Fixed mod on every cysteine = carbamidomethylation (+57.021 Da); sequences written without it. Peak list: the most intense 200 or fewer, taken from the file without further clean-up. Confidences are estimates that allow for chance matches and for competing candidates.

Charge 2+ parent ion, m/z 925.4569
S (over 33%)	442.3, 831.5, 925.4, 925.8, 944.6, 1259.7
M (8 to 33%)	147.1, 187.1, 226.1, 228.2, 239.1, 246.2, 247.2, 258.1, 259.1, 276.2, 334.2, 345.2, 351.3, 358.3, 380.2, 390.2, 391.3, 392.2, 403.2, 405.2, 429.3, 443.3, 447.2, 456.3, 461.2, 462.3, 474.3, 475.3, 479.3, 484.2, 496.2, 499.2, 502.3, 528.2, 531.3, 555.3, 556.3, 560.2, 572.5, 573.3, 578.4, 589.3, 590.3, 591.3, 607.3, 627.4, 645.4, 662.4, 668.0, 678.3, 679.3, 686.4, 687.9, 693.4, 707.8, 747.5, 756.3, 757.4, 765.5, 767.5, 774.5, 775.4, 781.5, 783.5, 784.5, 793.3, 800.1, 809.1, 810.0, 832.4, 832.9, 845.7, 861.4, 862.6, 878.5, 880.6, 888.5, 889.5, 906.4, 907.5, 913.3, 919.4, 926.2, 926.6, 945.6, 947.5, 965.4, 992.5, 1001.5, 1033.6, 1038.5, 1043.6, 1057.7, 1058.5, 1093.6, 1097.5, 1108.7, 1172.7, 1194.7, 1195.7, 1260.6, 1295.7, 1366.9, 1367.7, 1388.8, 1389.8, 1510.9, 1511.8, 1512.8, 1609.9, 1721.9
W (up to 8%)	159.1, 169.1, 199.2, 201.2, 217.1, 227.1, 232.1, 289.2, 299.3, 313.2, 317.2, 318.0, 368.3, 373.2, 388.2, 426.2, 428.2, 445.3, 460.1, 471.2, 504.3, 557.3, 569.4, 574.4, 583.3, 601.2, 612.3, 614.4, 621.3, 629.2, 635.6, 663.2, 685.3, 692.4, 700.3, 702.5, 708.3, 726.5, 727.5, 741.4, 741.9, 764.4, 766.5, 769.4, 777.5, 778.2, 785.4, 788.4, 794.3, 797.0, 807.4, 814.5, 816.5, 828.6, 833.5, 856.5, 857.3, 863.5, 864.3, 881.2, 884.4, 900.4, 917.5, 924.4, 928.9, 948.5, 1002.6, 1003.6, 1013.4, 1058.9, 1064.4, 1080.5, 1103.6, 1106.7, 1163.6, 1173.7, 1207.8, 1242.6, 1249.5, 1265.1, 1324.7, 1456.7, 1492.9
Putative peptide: DAFQESDIIGM(+15.99)ANPVVK [0.99]
Modified residues: oxidation on M11
Formula: C80H128N20O28S
Explained intensity: 28%
Measured neutral mass: 1848.899 Da
Order not fixed by the main ion series: D1-A2
Assigned peaks: y1 at 147.1, y2 at 246.2, y3 at 345.2, y4 at 442.3, y5 at 556.3, y6 at 627.4, y7 at 774.5, y8 at 831.5, y9 at 944.6, y10 at 1057.7, y11 at 1172.7, y12 at 1259.7, y13 at 1388.8, b2 at 187.1, b3 at 334.2, b4 at 462.3, b5 at 591.3, b6 at 678.3, b7 at 793.3, b8 at 906.4, y2-H2O at 228.2, y7-NH3 at 757.4, y8-NH3 at 814.5, b2-H2O at 169.1, b4-NH3 at 445.3, b5-H2O at 573.3, b9-H2O at 1001.5, a2 at 159.1, y4 isotope at 443.3, y5 isotope at 557.3, y7 isotope at 775.4, b7 isotope at 794.3, y8 isotope at 832.4, b8 isotope at 907.5, y9 isotope at 945.6, y11 isotope at 1173.7, y12 isotope at 1260.6, y13 isotope at 1389.8

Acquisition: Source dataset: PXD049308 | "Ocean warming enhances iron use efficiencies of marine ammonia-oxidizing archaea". Sample origin: Nitrosopumilus maritimus SCM1. Proteins were digested with trypsin. Note that the instrument was Orbitrap Fusion. Fragments were measured at unit resolution, so match them within 0.5 m/z.